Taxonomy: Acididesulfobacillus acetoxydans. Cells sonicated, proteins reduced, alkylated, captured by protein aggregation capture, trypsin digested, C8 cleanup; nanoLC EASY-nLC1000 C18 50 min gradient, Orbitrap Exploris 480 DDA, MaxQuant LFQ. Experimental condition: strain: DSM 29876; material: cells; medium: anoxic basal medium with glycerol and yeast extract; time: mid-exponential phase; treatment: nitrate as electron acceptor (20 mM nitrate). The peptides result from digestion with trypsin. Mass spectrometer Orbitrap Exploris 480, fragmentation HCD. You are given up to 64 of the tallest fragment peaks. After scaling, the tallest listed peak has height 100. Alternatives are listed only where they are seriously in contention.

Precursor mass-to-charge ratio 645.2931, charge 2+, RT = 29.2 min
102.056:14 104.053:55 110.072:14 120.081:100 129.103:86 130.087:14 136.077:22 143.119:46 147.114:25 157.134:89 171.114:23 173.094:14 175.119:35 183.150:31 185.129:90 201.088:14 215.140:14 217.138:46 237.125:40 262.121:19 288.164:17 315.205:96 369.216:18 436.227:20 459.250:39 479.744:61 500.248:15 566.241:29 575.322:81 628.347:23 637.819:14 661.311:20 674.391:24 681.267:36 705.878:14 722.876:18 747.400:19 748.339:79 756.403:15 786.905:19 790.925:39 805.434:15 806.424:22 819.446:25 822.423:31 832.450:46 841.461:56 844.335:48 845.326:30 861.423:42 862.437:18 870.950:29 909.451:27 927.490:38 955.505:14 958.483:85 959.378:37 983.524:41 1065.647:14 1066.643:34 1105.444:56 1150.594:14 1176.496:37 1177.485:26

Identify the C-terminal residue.
Arginine [R].

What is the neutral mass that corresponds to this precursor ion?
1288.572 Da, i.e. (m/z − 1.00728) × 2.

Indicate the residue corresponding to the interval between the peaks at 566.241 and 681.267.
Observed 115.026, residue mass 115.027, matched to aspartate (D).

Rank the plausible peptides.
- IAFNYDEMMR [near certain]

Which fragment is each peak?
120.081 imm(F); 185.129 b2; 157.134 a2; 1105.444 y8; 104.053 imm(M); 844.335 y6; 1176.496 y9; 681.267 y5; 175.119 y1; 566.241 y4; 136.077 imm(Y); 102.056 imm(E)
Looks chimeric with: LAMIETLDNGKPIRETTGIDVPLSSDHFR, charge 5, m/z 645.94; its peaks: 459.250 y3; 661.311 y5; 748.339 y6; 861.423 y7